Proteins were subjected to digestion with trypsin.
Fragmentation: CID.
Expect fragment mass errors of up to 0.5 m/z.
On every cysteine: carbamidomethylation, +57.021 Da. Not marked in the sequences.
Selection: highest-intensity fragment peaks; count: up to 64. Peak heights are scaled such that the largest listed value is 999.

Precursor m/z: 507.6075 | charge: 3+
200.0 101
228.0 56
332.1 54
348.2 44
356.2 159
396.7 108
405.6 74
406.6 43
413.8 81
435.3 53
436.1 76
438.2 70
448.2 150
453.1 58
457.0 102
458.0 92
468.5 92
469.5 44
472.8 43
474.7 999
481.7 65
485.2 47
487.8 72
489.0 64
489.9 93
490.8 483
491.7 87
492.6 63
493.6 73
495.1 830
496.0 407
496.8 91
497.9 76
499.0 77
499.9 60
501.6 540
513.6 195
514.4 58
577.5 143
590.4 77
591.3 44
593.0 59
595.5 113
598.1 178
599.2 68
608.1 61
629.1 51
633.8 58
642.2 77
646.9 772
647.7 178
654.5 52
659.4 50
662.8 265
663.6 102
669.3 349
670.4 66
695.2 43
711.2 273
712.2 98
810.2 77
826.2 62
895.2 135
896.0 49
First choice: HILSFIDSIYQGK, very likely
Precursor error: -1.8 ppm
Share of listed intensity explained: 36%
Residues the ladder does not order: H1-F5, G12-K13
Assignments: 495.1 is y4, 501.6 is p-H2O+++, 711.2 is b6, 513.6 is b9++, 598.1 is b5, 356.2 is b6++, 448.2 is b8-H2O++, 595.5 is b10++, 396.7 is y7-H2O++, 457.0 is b8++, 712.2 is b6 isotope, 413.8 is b7++, 810.2 is y7, 405.6 is y7++, 599.2 is b5 isotope, 826.2 is b7, 608.1 is y5, 332.1 is y3, 659.4 is b11++, 348.2 is y6++, 695.2 is y6